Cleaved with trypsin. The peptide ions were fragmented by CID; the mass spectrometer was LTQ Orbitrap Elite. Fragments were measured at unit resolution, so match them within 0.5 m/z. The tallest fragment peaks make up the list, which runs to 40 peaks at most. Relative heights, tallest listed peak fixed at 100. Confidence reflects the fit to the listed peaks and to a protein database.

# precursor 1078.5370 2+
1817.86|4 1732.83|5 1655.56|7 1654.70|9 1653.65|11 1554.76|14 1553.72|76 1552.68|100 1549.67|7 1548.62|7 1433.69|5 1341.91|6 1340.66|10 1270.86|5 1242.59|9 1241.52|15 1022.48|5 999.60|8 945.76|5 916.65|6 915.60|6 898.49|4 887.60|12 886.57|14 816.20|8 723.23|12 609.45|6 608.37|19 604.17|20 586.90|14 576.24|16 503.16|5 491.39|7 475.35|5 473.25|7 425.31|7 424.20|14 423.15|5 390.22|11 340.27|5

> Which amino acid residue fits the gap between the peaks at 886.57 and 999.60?
Gap 113.03: leucine or isoleucine (L/I), residue mass 113.08.

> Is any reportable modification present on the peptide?
No reportable modification.

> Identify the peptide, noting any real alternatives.
LPEYTPDVNQLYDALYNK
Match confidence: 99%

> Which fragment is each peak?
340.27	b3
424.20	y3
475.35	a4
503.16	b4
576.24	a5
604.17	b5
608.37	y5
609.45	y5 13C
723.23	y6
816.20	b7
886.57	y7
915.60	b8
999.60	y8
1241.52	y10
1242.59	y10 13C
1340.66	y11
1433.69	b12
1548.62	b13
1549.67	b13 13C
1552.68	y13
1553.72	y13 13C
1653.65	y14
1654.70	y14 13C
1732.83	b15